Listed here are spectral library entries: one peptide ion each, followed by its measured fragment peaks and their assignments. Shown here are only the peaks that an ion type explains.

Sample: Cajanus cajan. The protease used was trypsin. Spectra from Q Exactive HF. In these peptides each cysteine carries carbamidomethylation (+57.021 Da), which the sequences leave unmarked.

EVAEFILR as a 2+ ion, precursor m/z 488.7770
158.092 5 y1-NH3
173.092 15 int. AE-CO
175.119 41 y1
201.087 36 int. AE
201.123 71 a2
211.108 8 b2-H2O
229.118 17 b2
233.165 9 int. FI-CO
261.160 7 int. FI
271.176 16 y2-NH3
282.145 10 b3-H2O
288.203 25 y2
348.155 19 int. AEF
401.287 31 y3
531.330 6 y4-NH3
548.355 88 y4
659.388 15 y5-H2O
677.398 41 y5
748.437 100 y6
Confidence: 99%

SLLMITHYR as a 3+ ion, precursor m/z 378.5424
136.076 3 Y immonium
158.093 2 y1-NH3
173.129 100 a2
175.119 14 y1
197.128 1 int. IT-H2O
199.181 5 int. LL-CO
201.123 9 b2
215.139 1 int. IT
217.137 47 int. LM-CO
227.175 1 int. LL
238.124 8 y3^2
239.114 12 int. TH
245.132 14 int. LM
273.135 3 int. HY-CO
279.643 1 y4-H2O^2
288.648 7 y4^2
301.129 4 int. HY
321.156 4 y2-NH3
334.188 1 int. ITH-H2O
338.182 13 y2
345.190 3 y5^2
352.197 6 int. ITH
402.176 2 int. THY
410.710 4 y6^2
458.214 5 y3-NH3
475.241 18 y3
558.279 1 y4-H2O
559.262 6 y4-NH3
576.289 63 y4
671.364 3 y5-H2O
672.345 6 y5-NH3
689.373 60 y5
803.387 3 y6-NH3
820.413 29 y6
Confidence: 99%

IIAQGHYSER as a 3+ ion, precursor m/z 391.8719
136.075 7 Y immonium
158.092 5 y1-NH3
167.093 13 int. GH-CO
175.119 40 y1
195.088 18 int. GH
199.181 39 a2
200.103 12 int. AQ
227.176 5 b2
301.130 5 int. HY
346.162 23 y5^2
358.151 8 int. GHY
374.672 19 y6^2
394.183 5 int. AQGH
429.696 20 y7-H2O^2
430.189 30 y7-NH3^2
438.702 5 y7^2
474.220 18 y8^2
537.228 7 y4-NH3
554.257 79 y4
691.316 27 y5
748.338 100 y6
859.369 9 y7-NH3
876.396 18 y7
947.432 11 y8
Confidence: 99%

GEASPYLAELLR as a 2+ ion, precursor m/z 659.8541
136.076 12 Y immonium
157.097 2 int. SP-CO
159.076 24 a2
175.119 12 y1
185.093 3 int. SP
187.071 41 b2
201.087 3 int. EA
233.128 19 int. PY-CO
258.109 15 b3
261.124 13 int. PY
277.155 2 int. YL
288.202 5 y2
314.171 2 int. LAE
317.145 2 a4
327.130 2 b4-H2O
345.141 5 b4
374.209 5 int. PYL
401.287 10 y3
445.245 2 int. PYLA
487.787 10 y8^2
530.330 3 y4
574.289 3 int. PYLAE
601.366 33 y5
687.370 2 int. PYLAEL
714.451 39 y6
877.515 30 y7
957.544 3 y8-NH3
974.567 100 y8
1061.601 17 y9
1132.637 17 y10
Confidence: 99%

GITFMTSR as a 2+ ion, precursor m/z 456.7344
143.118 95 a2
158.092 8 y1-NH3
171.113 22 b2
175.119 23 y1
189.087 3 int. TS
221.128 57 int. TF-CO
231.113 5 int. TF-H2O
233.096 5 int. MT
245.125 11 y2-NH3
249.123 17 int. TF
251.121 5 int. FM-CO
254.150 12 b3-H2O
262.151 8 y2
272.160 8 b3
279.116 4 int. FM
346.172 11 y3-NH3
363.198 29 y3
380.165 4 int. TFM
476.229 8 y4-H2O
477.211 7 y4-NH3
494.239 94 y4
623.297 3 y5-H2O
624.282 4 y5-NH3
641.308 67 y5
724.344 9 y6-H2O
742.355 100 y6
Confidence: 99%